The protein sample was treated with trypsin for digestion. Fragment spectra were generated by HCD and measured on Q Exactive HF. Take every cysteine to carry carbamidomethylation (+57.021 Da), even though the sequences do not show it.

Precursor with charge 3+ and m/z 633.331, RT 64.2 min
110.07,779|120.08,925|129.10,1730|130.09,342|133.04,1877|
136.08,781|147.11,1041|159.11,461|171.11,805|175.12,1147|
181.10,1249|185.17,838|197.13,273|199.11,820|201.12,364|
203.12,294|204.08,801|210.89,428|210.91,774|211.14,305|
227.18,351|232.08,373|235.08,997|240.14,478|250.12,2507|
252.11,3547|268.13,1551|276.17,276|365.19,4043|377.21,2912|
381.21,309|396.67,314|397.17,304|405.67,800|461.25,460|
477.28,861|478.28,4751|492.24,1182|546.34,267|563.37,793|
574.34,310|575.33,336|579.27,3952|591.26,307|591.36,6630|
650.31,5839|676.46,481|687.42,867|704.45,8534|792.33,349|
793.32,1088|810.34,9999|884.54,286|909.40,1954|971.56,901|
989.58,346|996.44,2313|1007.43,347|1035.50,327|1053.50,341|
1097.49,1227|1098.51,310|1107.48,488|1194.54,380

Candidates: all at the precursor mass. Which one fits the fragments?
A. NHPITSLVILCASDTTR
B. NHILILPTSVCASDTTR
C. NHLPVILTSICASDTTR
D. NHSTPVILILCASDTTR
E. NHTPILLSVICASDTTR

Candidate B: NHILILPTSVCASDTTR.

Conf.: 0.99
Peak assignments: imm(H) at 110.07, imm(C(cam)) at 133.04, internal PT-CO at 171.11, y1 at 175.12, internal PT-H2O at 181.10, internal PT at 199.11, internal CA-CO at 204.08, internal LP at 211.14, internal IL at 227.18, internal CA at 232.08, b2-NH3 at 235.08, b2 at 252.11, y2 at 276.17, b3 at 365.19, y3 at 377.21, y7-H2O++ at 396.67, y7-NH3++ at 397.17, y7++ at 405.67, b4-NH3 at 461.25, b4 at 478.28, y4 at 492.24, a5 at 563.37, b5-NH3 at 574.34, y5 at 579.27, b5 at 591.36, y6 at 650.31, a6 at 676.46, b6-NH3 at 687.42, b6 at 704.45, y7-H2O at 792.33, y7-NH3 at 793.32, y7 at 810.34, b8-H2O at 884.54, y8 at 909.40, b9-H2O at 971.56, b9 at 989.58, y9 at 996.44, y10 at 1097.49, y11 at 1194.54